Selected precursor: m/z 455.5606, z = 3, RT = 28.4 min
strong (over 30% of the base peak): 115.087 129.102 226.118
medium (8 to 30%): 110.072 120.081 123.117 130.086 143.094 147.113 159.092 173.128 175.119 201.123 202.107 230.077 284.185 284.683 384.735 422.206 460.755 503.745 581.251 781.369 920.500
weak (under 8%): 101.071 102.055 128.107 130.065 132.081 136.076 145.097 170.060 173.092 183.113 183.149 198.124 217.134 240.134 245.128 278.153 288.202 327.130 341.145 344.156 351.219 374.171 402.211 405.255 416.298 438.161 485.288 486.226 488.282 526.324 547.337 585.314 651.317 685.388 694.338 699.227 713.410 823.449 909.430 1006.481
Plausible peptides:
1. VTASPQSLC[+119.0041]ALR (prob. 90%)
Elemental formula: C55H97N17O19S2; Calculated mass: 1363.6588 Da; Mass error: +0.9 ppm; Intensity explained: 17%; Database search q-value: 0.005; Protein: Alpha-2-macroglobulin (A2M, Q7SIH1); Measured neutral mass: 1363.660 Da; Residues whose order the peaks leave open: V1-T2, A3-S4, C9-A10
Fragment matches: y1 +R 175.12 | y2 +L 288.20 | y4 +C[+119.0041]A 581.25 | y5 +L 694.34 | y6 +S 781.37 | y7 +Q 909.43 | y8 +P 1006.48 | y8^2+ 503.75 | b2 +VT 201.12 | b2-H2O 183.11 | a2 173.13 | immonium Q 101.07

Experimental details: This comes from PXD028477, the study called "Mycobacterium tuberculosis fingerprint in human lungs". Species in the dataset: Homo sapiens and Mycobacterium tuberculosis H37Rv. Conditions of this sample: material: exhaled breath condensate; extract: total protein, trypsin digest. The enzyme used for digestion was trypsin. Instrument used: Q Exactive HF-X.